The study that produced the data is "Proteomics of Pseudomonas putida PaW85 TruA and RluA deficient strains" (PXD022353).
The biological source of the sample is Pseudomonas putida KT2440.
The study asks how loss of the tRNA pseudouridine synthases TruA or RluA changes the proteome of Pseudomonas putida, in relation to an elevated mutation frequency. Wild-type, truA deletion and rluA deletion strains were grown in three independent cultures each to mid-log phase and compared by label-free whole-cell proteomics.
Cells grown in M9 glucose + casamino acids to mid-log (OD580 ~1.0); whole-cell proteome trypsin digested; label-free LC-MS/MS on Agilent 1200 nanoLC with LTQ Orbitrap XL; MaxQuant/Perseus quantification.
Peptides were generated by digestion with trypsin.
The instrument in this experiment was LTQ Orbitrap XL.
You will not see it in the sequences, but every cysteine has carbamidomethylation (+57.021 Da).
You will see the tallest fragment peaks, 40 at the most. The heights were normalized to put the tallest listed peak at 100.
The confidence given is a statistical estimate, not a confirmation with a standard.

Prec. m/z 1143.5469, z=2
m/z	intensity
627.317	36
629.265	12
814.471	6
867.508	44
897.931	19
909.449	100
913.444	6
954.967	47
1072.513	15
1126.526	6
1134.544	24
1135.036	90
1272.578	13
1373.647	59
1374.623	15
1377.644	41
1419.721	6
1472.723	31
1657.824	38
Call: YVDNHGKVTEAYPANPNGSPR (strong, 90%)
PTMs: none | Formula: C99H148N30O33 | Mass error: -1.4 ppm | Matched intensity: 88% | Bond coverage: 9 of 20 | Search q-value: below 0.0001
Peak assignments:
627.317 y6
909.449 y9
1072.513 y10
1272.578 y12
1373.647 y13
1472.723 y14
1657.824 y16
897.931 y17^2
954.967 y18^2
629.265 b5
913.444 b8
1377.644 b12
1126.526 b10-NH3
1134.544 p-H2O^2
1135.036 p-NH3^2